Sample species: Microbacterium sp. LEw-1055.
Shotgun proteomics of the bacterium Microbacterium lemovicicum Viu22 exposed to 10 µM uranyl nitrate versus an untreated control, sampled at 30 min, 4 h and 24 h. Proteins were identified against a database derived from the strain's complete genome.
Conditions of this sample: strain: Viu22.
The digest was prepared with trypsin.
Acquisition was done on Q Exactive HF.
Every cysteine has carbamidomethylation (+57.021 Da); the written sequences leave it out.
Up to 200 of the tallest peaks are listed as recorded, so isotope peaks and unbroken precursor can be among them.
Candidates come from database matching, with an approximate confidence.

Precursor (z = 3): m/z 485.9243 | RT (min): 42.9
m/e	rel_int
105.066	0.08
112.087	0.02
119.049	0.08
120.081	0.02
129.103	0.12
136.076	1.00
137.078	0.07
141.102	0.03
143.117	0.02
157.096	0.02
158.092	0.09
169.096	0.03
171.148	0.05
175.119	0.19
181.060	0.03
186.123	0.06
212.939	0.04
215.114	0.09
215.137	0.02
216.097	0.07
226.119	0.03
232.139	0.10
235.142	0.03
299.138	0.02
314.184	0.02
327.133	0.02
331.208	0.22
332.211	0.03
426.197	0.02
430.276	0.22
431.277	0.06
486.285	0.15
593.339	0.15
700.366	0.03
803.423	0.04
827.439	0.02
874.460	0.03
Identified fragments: {"175.12": "y1", "232.14": "y2", "331.21": "y3", "430.28": "y4", "593.34": "y5", "827.44": "y7", "216.10": "b2", "700.37": "b7", "158.09": "y1-NH3", "215.11": "y2-NH3", "314.18": "y3-NH3", "129.10": "internal-VG-CO", "157.10": "internal-VG", "186.12": "internal-GK", "299.14": "internal-YY-CO", "327.13": "internal-YY", "112.09": "imm. R-NH3", "136.08": "imm. Y", "137.08": "imm. Y iso1", "332.21": "y3 iso1", "431.28": "y4 iso1"}
Proposed peptide: SQGKEVAYYVVGR
Reliability: 0.99
Alternative assignments: nothing close
Chemical formula: C65H102N18O20 | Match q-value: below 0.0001